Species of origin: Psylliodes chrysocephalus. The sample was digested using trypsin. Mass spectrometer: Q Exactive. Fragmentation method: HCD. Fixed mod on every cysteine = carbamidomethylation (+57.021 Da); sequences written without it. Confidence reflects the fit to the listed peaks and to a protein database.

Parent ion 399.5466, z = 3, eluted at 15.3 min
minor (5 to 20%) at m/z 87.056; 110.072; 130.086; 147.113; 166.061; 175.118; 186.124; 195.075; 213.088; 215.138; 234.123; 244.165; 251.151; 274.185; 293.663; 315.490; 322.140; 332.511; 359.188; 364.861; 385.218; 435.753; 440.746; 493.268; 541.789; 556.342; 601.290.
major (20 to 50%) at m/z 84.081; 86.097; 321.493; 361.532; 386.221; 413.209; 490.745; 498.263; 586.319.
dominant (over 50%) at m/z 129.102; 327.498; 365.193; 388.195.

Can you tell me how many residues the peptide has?
Number of residues: 11.

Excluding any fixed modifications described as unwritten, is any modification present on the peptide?
None.

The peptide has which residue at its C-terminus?
Lysine, written K.

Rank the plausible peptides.
#1 NPDVGKPDNLK (0.99)

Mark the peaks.
147.11 = y1; 586.32 = y5; 293.66 = y5++; 386.22 = y7++; 435.75 = y8++; 493.27 = y9++; 361.53 = y10+++; 129.10 = y1-H2O; 130.09 = y1-NH3; 195.08 = b2-NH3; 87.06 = a1; 84.08 = imm. K-NH3; 86.10 = imm. L/I